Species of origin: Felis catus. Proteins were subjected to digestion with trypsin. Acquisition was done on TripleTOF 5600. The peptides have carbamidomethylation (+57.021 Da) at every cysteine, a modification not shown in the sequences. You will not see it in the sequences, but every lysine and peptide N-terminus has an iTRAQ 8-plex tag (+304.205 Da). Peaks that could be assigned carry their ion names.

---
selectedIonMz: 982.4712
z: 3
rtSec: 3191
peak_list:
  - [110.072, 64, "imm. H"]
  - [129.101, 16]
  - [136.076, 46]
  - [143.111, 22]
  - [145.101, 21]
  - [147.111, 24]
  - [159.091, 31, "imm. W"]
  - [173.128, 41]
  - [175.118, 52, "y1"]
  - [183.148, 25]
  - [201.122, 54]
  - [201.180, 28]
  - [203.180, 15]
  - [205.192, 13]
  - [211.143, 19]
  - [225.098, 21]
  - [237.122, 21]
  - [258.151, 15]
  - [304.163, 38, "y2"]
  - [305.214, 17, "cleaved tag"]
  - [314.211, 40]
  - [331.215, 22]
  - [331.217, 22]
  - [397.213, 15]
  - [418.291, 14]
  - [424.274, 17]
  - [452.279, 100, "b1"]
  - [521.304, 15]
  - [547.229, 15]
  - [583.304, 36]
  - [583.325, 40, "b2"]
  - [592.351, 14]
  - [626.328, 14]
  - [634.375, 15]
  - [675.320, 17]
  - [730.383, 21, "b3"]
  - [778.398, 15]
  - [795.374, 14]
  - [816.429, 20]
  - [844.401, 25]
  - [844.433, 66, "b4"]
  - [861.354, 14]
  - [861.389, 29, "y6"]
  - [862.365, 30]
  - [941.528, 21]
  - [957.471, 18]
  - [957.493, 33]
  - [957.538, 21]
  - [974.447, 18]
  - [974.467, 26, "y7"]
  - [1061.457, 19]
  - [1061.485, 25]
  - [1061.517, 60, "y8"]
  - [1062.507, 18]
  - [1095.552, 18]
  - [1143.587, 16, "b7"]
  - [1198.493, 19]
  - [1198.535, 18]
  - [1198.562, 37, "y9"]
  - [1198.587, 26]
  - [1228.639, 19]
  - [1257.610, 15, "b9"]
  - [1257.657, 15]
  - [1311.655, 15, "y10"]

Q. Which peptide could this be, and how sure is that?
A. FMFNIADGGFTELHSLWQNEER, firm, 99%

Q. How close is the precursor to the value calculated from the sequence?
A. With a calculated m/z of 982.4780, the error comes to -6.9 ppm.

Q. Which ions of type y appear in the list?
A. y1, y2, y6, y7, y8, y9 and y10.